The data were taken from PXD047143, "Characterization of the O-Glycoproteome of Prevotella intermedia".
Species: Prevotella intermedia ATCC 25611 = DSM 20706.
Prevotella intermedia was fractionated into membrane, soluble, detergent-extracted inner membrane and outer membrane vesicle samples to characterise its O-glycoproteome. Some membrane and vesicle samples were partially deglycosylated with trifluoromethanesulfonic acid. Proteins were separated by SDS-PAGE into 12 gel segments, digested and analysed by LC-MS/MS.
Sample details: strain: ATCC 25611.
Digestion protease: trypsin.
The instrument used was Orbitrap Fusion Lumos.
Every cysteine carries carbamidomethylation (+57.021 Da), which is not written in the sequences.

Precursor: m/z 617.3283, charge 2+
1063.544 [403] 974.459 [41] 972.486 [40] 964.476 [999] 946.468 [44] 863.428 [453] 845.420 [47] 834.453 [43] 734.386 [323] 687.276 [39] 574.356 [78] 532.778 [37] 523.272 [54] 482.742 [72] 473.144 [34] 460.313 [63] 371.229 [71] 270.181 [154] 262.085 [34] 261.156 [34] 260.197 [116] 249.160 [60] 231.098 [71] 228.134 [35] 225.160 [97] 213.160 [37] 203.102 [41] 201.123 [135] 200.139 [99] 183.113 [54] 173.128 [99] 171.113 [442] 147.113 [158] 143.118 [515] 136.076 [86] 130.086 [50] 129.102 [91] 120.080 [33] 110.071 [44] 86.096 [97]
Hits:
* GIVTECNSILK, high, 99%
Formula: C52H92N14O18S; Theoretical neutral mass: 1232.6435 Da; Matched intensity: 87%; Bond coverage: 8 of 10; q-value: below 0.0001; Precursor neutral mass: 1232.642 Da; Order taken from the database: G1-I2, S8-I9
Fragment annotation:
1063.544 [403](y9+) 974.459 [41](b9+) 972.486 [40](unknown) 964.476 [999](y8+) 946.468 [44](y8-H2O+) 863.428 [453](y7+) 845.420 [47](y7-H2O+) 834.453 [43](unknown) 734.386 [323](y6+) 687.276 [39](unknown) 574.356 [78](y5+) 532.778 [37](unknown) 523.272 [54](y9-H2O++) 482.742 [72](y8++) 473.144 [34](unknown) 460.313 [63](y4+) 371.229 [71](b4+) 270.181 [154](b3+) 262.085 [34](unknown) 261.156 [34](unknown) 260.197 [116](y2+) 249.160 [60](unknown) 231.098 [71](int. TE) 228.134 [35](unknown) 225.160 [97](unknown) 213.160 [37](int. IV) 203.102 [41](int. TE-CO) 201.123 [135](int. VT) 200.139 [99](unknown) 183.113 [54](int. VT-H2O) 173.128 [99](int. VT-CO) 171.113 [442](b2+) 147.113 [158](y1+) 143.118 [515](a2+) 136.076 [86](unknown) 130.086 [50](y1-NH3+) 129.102 [91](y1-H2O+) 120.080 [33](unknown) 110.071 [44](unknown) 86.096 [97](imm L/I)